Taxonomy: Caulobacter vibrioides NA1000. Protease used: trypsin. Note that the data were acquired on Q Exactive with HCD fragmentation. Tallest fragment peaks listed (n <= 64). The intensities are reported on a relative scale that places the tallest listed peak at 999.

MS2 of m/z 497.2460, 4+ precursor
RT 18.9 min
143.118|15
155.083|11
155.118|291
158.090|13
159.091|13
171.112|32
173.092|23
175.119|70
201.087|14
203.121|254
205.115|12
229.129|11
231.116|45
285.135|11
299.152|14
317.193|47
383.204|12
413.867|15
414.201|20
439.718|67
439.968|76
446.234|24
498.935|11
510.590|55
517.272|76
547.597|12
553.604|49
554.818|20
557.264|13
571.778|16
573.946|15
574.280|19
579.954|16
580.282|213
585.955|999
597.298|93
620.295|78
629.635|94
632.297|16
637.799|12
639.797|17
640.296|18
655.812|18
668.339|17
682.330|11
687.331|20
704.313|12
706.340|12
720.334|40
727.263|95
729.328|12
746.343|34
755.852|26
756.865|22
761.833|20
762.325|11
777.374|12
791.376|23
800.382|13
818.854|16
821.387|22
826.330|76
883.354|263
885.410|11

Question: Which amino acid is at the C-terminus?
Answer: The residue is arginine (R).

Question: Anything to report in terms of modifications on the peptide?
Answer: No reportable modification.

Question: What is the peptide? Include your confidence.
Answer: VMPERVDAWRNDAEAAR
Confidence: confident, 99%
Competing matches: nothing close

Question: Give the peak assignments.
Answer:
y15(3+)	585.955
a2	203.121
y10(2+)	580.282
y16(3+)	629.635
internal PERVD	597.298
y15(4+) M+1	439.968
y5	517.272
y1	175.119
y15(4+)	439.718
y13(3+)	510.590
y14(3+)	553.604
y3	317.193
b2	231.116
y7	746.343
y4	446.234
internal AE-CO	173.092
y13-NH3(2+)	756.865
y14-NH3(2+)	821.387
y12(2+)	687.331
internal PERVDA	668.339
y6	632.297
internal AE	201.087
imm W	159.091
b14(3+)	557.264
y1-NH3	158.090
y11(2+)	637.799
internal PER	383.204
y2-NH3	229.129
y8-NH3	885.410